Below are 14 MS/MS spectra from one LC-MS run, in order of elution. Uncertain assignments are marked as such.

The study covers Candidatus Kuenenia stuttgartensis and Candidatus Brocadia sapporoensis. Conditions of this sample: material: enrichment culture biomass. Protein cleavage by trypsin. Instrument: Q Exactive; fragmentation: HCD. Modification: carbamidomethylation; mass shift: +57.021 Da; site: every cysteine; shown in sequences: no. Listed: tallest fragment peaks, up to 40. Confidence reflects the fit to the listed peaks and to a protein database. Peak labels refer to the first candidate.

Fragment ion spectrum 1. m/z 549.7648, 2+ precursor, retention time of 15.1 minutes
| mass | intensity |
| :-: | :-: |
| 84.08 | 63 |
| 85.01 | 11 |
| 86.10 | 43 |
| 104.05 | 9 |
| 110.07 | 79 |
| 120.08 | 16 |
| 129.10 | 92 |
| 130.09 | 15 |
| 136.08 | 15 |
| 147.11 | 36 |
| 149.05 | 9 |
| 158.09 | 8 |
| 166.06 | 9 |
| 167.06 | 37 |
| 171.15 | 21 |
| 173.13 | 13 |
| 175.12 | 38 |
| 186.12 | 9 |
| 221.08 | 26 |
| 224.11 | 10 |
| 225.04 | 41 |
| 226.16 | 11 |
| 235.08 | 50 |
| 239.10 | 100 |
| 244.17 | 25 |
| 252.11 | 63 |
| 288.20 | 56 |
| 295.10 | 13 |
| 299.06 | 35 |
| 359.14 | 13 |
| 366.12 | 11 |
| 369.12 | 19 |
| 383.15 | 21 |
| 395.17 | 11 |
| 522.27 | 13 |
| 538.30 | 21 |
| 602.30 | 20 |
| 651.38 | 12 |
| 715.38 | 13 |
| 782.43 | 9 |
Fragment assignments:
y1 +K 147.11
y2 +P 244.17
y5 +PM[+15.9949]N 602.30
y6 +L 715.38
b2 +NH 252.11
b3 +M 383.15
y1-H2O 129.10
y1-NH3 130.09
y2-H2O 226.16
y5-CH4SO 538.30
y6-CH4SO 651.38
y7-CH4SO 782.43
b2-NH3 235.08
b3-NH3 366.12
a2 224.11
int(PM[+15.9949]N) 359.14
K-NH3 immonium 84.08
L/I immonium 86.10
M immonium 104.05
H immonium 110.07
Assignment: NHMLPM[+15.9949]NPK via the M+1 peak
Posterior probability: 90%
Formula: C46H76N14O13S2; Bonds covered: 5 of 8; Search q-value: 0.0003

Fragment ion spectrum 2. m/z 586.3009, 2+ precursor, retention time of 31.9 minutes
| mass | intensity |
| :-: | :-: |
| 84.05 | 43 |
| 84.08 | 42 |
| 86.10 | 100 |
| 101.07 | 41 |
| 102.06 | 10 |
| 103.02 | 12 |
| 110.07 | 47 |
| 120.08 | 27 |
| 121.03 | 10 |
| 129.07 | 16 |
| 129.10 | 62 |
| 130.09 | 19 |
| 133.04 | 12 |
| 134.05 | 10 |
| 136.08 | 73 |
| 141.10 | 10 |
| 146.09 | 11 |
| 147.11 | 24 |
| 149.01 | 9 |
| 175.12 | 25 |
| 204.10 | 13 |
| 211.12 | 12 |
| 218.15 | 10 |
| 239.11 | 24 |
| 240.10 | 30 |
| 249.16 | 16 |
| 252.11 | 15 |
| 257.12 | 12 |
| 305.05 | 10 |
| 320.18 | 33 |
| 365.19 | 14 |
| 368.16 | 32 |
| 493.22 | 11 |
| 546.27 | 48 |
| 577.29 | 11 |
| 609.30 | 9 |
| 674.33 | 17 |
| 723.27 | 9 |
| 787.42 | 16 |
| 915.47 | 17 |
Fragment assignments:
y1 +R 175.12
y4 +PE[+14.0157]M 546.27
y5 +Q 674.33
y6 +L 787.42
y7 +Q 915.47
b2 +QQ 257.12
b2-H2O 239.11
b2-NH3 240.10
b3-NH3 368.16
b5-NH3 609.30
a1 101.07
p-H2O^2 577.29
Q-NH3 immonium 84.05
L/I immonium 86.10
Assignment: QQQLQPE[+14.0157]MR
Posterior probability: 75%
Alternatives: QQQLQPEMR[+14.0157] (5%)
Same sequence; the site is what is uncertain.

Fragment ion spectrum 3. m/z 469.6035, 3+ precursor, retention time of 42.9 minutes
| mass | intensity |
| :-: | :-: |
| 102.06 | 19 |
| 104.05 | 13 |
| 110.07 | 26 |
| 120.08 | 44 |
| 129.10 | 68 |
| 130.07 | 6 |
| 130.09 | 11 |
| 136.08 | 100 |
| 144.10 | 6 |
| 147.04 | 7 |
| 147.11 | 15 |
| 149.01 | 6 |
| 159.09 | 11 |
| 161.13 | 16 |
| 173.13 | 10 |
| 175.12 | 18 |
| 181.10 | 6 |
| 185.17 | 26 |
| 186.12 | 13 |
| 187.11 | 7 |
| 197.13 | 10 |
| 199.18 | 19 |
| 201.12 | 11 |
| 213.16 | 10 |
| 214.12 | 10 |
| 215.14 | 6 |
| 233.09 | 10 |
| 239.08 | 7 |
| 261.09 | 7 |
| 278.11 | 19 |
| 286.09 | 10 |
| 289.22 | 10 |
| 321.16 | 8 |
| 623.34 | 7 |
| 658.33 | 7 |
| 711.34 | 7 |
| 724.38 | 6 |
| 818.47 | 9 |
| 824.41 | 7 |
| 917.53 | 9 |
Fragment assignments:
y1 +K 147.11
y2 +K[+14.0157] 289.22
y7 818.47
y8 +V 917.53
b2 +YN 278.11
y1-H2O 129.10
y1-NH3 130.09
b2-NH3 261.09
E immonium 102.06
Y immonium 136.08
Assignment: YNVIVEEATVK[+14.0157]K
Posterior probability: 35%

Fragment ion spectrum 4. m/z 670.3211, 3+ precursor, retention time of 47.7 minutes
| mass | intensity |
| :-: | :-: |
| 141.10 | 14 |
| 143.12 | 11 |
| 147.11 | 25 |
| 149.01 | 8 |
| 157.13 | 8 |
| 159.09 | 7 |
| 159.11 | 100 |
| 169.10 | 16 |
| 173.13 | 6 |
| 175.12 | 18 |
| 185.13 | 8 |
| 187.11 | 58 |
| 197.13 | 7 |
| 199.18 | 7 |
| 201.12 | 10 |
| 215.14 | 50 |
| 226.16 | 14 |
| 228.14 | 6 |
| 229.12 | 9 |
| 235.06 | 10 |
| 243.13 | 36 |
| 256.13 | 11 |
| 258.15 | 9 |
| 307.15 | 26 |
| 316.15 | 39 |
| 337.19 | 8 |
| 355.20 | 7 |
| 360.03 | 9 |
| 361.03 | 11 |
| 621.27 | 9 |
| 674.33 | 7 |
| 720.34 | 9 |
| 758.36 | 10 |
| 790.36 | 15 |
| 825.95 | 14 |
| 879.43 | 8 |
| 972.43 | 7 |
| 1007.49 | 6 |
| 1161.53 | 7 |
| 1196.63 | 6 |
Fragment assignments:
y1 +K 147.11
y2 +C 307.15
y5 +NAE 621.27
y6 +V 720.34
y14^2 790.36
b2 +SV 187.11
b3 +E 316.15
y10-CH4SO 1161.53
y14-CH4SO^2 758.36
b2-H2O 169.10
a2 159.11
int(VE-CO) 201.12
int(EL-CO) 215.14
int(VE) 229.12
int(EL) 243.13
int(PAS) 256.13
int(ASV) 258.15
int(PASV) 355.20
Assignment: SVELPASVDM[+15.9949]DKVNAECK via the M+1 peak
Posterior probability: 90%
Formula: C82H138N22O32S2; Bonds covered: 7 of 17; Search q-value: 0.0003

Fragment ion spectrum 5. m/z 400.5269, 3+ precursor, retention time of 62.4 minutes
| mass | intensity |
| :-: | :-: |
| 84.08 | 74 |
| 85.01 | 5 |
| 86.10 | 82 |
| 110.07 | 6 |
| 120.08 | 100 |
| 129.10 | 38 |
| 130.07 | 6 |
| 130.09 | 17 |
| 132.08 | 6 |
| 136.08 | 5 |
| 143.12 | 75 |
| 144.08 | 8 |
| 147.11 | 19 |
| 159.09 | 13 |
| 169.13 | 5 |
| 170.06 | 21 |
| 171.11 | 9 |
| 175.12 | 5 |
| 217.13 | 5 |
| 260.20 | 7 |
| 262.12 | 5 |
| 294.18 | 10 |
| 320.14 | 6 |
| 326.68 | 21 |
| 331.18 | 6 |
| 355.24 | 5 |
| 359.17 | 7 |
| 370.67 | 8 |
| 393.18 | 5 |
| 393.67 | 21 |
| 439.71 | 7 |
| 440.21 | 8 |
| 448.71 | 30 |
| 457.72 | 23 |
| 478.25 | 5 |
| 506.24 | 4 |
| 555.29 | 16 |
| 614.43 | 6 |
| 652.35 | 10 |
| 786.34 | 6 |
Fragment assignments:
y1 +K 147.11
y2 +F 294.18
y8^2 457.72
b2 +GI 171.11
y1-H2O 129.10
y1-NH3 130.09
y8-H2O^2 448.71
y9-H2O^2 506.24
a2 143.12
K-NH3 immonium 84.08
L/I immonium 86.10
F immonium 120.08
Assignment: GIDPVLEGSFK + a calcium ion in place of two protons (+37.947 Da) (site open)
Posterior probability: 40%

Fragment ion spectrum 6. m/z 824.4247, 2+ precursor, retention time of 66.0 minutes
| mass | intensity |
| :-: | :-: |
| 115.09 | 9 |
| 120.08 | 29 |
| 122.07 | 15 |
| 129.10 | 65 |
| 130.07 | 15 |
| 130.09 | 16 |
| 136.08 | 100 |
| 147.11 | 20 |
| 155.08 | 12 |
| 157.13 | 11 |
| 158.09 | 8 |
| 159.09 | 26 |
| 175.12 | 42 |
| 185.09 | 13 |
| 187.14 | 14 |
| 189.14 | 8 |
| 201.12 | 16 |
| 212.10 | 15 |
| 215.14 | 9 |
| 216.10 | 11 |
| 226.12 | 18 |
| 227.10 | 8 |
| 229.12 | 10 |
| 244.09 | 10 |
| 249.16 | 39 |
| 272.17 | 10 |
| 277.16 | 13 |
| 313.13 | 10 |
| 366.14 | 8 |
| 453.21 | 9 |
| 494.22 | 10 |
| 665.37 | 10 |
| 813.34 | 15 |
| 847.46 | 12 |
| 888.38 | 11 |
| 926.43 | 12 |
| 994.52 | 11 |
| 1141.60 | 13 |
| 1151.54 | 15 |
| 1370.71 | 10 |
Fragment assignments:
y1 +K 147.11
y7 847.46
y8 +F 994.52
y9 +F 1141.60
y12 +GTA 1370.71
b2 +IY 277.16
y1-H2O 129.10
y1-NH3 130.09
a2 249.16
F immonium 120.08
Y immonium 136.08
Assignment: IYGTAFFTNEDLKK via the M+1 peak
Posterior probability: 80%

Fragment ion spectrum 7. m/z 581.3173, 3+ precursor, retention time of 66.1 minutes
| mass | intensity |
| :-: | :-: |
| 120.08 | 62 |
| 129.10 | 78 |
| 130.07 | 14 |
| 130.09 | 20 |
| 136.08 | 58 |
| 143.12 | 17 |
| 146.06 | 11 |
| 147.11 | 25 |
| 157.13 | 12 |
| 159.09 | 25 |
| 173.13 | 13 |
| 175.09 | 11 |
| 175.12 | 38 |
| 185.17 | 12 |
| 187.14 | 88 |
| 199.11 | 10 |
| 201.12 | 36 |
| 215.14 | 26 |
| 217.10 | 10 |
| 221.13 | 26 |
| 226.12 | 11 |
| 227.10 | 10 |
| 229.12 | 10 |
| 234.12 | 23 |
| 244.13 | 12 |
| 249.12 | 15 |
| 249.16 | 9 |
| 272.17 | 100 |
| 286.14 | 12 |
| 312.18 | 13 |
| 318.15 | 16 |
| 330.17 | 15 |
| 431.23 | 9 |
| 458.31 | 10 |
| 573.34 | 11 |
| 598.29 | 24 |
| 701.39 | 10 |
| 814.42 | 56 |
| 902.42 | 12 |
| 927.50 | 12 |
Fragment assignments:
y1 +R 175.12
y2 +H 312.18
b2 +TL 215.14
b3 +D 330.17
b8 814.42
b9 +L 927.50
a2 187.14
int(DLG) 286.14
Y immonium 136.08
Assignment: TLDLGADKLPYLEHR via the M+1 peak
Posterior probability: 85%
Formula: C78H125N21O24; Bonds covered: 6 of 14; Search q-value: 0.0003; Protein match: Phosphoenolpyruvate-protein phosphotransferase (ptsI, Q1PXY6); Protein positions: 434-448; Species: Kuenenia stuttgartiensis

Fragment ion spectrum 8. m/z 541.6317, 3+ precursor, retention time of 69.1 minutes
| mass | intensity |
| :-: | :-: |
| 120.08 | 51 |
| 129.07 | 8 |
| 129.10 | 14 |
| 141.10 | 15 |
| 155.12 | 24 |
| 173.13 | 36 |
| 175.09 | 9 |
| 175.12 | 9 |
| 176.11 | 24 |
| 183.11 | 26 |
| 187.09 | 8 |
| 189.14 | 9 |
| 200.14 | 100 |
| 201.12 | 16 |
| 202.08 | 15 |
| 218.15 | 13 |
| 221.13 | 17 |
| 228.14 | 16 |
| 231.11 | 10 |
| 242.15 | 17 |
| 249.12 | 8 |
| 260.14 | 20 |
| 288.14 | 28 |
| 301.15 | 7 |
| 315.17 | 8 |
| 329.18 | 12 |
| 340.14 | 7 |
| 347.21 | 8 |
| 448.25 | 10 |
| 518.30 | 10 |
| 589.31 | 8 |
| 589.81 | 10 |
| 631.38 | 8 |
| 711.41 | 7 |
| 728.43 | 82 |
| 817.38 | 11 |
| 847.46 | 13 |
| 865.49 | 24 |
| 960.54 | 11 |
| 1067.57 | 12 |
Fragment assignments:
y2 +AK 218.15
y6 631.38
y8 +DT 847.46
y9 +I 960.54
b2 +FT 249.12
b11^2 589.31
y1-H2O 129.10
y2-H2O 200.14
y2-NH3 201.12
y3-H2O 315.17
b2-H2O 231.11
a2 221.13
F immonium 120.08
Assignment: FTVSN[+0.9840]IIDTGKIDAK
Posterior probability: 45%
Alternatives: FTVSNIIDTGKIDAK via the M+1 peak (45%)
A deamidated peptide is hard to tell from a heavier isotope of the unmodified one.
Protein match: SHSP domain-containing protein (KsCSTR_24870, Q1Q418); Protein positions: 98-112; Species: Kuenenia stuttgartiensis

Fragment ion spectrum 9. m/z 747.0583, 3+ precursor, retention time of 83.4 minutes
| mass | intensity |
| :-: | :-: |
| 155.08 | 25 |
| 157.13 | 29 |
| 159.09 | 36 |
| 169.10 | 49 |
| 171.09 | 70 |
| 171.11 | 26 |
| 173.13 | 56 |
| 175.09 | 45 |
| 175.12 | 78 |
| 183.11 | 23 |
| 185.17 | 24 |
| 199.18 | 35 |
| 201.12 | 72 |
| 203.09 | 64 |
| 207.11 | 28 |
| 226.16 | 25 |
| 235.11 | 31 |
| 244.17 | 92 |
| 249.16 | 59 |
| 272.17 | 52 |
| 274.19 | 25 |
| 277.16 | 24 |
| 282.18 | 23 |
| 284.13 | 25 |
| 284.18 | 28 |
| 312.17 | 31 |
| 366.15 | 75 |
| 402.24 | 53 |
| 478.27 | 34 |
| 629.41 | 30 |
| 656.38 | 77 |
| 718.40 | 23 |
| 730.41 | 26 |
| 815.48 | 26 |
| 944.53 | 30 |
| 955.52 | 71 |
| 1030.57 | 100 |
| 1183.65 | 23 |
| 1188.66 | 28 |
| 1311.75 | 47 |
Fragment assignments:
y1 +R 175.12
y2 +V 274.19
y5 +INK 629.41
y7 +AD 815.48
y9 +SQ 1030.57
y12 +PAI 1311.75
y12^2 656.38
b2 +AM 203.09
b3 +Y 366.15
a2 175.09
int(PAI) 282.18
int(DPA) 284.13
Assignment: AMYIIGYDPAISQADINKVR via the M+1 peak
Posterior probability: 90%
Formula: C100H160N26O30S; Bonds covered: 8 of 19; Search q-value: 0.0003

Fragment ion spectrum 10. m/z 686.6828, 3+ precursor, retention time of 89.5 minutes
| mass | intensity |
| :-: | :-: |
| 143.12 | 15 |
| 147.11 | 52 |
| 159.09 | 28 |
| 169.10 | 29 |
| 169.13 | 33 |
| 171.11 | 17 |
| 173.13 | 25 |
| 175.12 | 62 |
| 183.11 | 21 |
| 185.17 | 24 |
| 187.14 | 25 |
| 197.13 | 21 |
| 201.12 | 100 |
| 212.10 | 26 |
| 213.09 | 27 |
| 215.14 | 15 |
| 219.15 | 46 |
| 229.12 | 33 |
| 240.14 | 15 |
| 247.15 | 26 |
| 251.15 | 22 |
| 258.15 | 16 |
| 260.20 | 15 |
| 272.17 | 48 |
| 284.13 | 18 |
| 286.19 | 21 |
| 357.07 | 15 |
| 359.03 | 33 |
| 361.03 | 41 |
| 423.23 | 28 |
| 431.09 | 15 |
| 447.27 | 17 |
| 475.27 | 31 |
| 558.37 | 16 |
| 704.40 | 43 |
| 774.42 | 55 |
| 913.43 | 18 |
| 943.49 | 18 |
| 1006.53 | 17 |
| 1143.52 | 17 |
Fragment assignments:
y1 +K 147.11
y3 +FE 423.23
y6 +PAI 704.40
y9 +TSN 1006.53
b2 +FV 247.15
y2-H2O 258.15
a2 219.15
Assignment: FVEEYGLGGVTSNPAIFEK via the M+1 peak
Posterior probability: 90%
Formula: C95H141N21O30; Bonds covered: 5 of 18; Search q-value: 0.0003; Protein match: Transaldolase (talB, A0A2C9CH83); Protein positions: 32-50; Species: Kuenenia stuttgartiensis

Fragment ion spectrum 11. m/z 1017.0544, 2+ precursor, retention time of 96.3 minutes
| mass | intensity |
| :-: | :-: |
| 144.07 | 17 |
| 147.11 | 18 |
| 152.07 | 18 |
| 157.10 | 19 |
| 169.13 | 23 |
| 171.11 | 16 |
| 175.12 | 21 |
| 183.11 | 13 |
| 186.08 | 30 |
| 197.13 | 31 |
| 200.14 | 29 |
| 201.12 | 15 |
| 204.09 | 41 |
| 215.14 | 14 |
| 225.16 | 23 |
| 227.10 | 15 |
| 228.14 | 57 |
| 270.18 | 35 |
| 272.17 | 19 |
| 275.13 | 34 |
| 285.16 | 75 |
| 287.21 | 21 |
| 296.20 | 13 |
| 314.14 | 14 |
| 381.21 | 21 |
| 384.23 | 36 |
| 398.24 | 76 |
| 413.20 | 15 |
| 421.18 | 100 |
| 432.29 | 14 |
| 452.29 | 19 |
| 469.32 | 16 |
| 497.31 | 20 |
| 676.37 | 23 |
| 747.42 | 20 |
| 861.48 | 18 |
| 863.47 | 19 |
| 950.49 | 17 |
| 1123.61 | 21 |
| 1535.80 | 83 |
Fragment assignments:
y1 +K 147.11
y4 +TAL 432.29
y7 +SLD 747.42
y8 +N 861.48
y10 +YV 1123.61
y14 1535.80
b2 +IG 171.11
b3 +V 270.18
b4 +Q 398.24
b5 +V 497.31
b4-NH3 381.21
a5 469.32
int(GVQ) 285.16
int(PES) 314.14
int(GVQV) 384.23
int(VPES) 413.20
Assignment: IGVQVPESVYVNSLDTALK via the M+1 peak
Posterior probability: 99%
Formula: C91H150N22O30; Bonds covered: 9 of 18; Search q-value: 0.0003; Protein match: Carbamoyl phosphate synthase large chain (carB, Q1Q2K7); Protein positions: 139-157; Species: Kuenenia stuttgartiensis

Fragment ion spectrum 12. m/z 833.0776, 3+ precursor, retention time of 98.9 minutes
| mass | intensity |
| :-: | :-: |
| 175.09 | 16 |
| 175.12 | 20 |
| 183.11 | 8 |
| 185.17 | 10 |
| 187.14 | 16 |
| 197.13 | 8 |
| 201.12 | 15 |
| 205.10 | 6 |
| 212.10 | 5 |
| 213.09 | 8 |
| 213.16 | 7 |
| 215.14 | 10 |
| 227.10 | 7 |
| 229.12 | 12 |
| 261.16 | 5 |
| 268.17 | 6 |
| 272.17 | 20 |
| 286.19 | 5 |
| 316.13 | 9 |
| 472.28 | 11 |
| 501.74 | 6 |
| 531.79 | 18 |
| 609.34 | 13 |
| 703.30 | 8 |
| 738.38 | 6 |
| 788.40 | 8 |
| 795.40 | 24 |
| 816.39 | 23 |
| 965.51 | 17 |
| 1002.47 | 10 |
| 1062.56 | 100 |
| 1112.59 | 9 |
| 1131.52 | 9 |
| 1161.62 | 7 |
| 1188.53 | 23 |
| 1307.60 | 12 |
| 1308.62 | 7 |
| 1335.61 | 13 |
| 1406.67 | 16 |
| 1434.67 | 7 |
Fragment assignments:
y1 +R 175.12
y5 609.34
y6 +E 738.38
y7 +G 795.40
y9 +GI 965.51
y10 +P 1062.56
y10^2 531.79
b7 703.30
b8 +I 816.39
b9 +W 1002.47
b9^2 501.74
b10 +E 1131.52
b11 +G 1188.53
b12 +F 1335.61
b13 +V 1434.67
a8 788.40
a13 1406.67
int(TI-CO) 187.14
int(VP) 197.13
int(GF) 205.10
int(TI) 215.14
int(PGI) 268.17
int(WE) 316.13
Assignment: AREDSSGIWEGFVPGIGEGTIYR via the M+1 peak
Posterior probability: 99%
Formula: C111H166N30O36; Bonds covered: 12 of 22; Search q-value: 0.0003; Protein match: 1,4-alpha-glucan branching enzyme GlgB (glgB, Q1Q1D9); Protein positions: 82-104; Species: Kuenenia stuttgartiensis

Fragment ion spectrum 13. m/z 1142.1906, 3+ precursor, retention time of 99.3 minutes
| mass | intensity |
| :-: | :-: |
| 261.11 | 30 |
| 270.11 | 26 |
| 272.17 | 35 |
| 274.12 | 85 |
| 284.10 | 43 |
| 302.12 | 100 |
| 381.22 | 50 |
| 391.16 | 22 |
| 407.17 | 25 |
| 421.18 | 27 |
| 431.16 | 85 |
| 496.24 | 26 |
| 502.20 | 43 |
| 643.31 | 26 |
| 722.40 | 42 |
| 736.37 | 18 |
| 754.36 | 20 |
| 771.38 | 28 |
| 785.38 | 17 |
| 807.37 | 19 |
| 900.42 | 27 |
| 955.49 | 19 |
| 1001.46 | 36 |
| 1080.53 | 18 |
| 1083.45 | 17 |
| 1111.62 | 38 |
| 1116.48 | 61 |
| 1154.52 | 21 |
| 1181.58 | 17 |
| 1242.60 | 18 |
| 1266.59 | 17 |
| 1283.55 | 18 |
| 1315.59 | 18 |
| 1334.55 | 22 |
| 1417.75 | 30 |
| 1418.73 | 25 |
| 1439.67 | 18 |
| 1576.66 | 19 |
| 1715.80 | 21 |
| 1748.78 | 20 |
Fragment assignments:
y10 1080.53
Assignment: ELYDSGDYYKDCYKSGTVTVSKPVM[+15.9949]ETATT
Posterior probability: 20%
Alternatives: NEFFAYHENYQEYEAAPLSASEASVCGLVK via the M+1 peak (10%); NEFFAYHEN[+0.9840]YQEYEAAPLSASEASVCGLVK (5%)

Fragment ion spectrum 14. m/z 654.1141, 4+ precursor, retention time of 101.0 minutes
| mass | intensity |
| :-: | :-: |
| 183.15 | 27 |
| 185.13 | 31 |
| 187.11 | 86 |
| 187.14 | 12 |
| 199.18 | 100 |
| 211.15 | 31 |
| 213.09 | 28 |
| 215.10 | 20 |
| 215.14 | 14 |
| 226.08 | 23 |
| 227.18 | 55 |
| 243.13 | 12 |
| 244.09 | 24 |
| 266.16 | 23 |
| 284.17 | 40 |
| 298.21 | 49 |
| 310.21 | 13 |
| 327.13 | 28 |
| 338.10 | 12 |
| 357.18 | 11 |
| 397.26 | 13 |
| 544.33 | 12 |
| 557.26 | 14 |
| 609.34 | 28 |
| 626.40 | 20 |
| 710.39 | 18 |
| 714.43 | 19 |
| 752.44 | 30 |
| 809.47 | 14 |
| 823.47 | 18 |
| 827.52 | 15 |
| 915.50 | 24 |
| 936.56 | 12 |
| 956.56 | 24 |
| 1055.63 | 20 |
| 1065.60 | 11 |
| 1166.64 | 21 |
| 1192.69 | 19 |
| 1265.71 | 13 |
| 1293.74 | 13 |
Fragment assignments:
y2 +HK 284.17
y3 +L 397.26
y4 +F 544.33
y6 +GL 714.43
y7 +L 827.52
y8 +E 956.56
y9 +V 1055.63
y10 +H 1192.69
y11 +T 1293.74
y13^2 +PL 752.44
y14^2 +N 809.47
y16^2 +PD 915.50
b2 +II 227.18
b3 +A 298.21
y2-H2O 266.16
a2 199.18
int(PL-CO) 183.15
int(IA) 185.13
int(LT-CO) 187.14
int(PL) 211.15
int(PD) 213.09
int(LT) 215.14
int(EN-H2O) 226.08
int(IE) 243.13
int(EN) 244.09
int(PDN) 327.13
int(IEN) 357.18
Assignment: IIAIENEPDNPLTHVELGLFLHK via the M+1 peak
Posterior probability: 98%
Formula: C120H190N30O35; Bonds covered: 14 of 22; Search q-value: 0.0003